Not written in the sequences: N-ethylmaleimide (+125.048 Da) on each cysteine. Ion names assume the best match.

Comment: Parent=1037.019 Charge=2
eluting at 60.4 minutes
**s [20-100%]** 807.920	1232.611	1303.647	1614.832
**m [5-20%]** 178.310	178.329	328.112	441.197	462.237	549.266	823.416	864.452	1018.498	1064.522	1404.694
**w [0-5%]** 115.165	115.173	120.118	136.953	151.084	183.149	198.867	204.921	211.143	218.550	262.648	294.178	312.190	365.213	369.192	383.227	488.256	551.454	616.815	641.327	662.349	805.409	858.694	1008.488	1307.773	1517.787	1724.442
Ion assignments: 1232.611 = y12; 807.920 = y16++; 1303.647 = y13; 1614.832 = y16; 1064.522 = y10; 1404.694 = y14; 441.197 = b4-H2O; 823.416 = b8-H2O; 328.112 = b3-H2O; 312.190 = PLT internal; 183.149 = LP-CO internal; 294.178 = PLT-H2O internal; 211.143 = LP internal; 383.227 = PLTA internal; 1517.787 = y15; 616.815 = y12++
Putative peptide: EESLPLTAPAPSSSSLETTR
How sure: high, 90%
Alternatives: none close
Elemental formula: C87H145N23O35 | Bond coverage: 6 of 19 | Neutral mass: 2072.023 Da | Stretches of unproven order: E1-L4, P9-A10, P11-R20

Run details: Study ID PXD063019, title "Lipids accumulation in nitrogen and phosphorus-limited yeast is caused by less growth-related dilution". The study covers Yarrowia lipolytica and Rhodotorula toruloides. Sample details: strain: IFO0880; material: cells; method: label-free data-dependent acquisition, Orbitrap Fusion Lumos. Digestion of the proteins employed trypsin. Frag. method: HCD.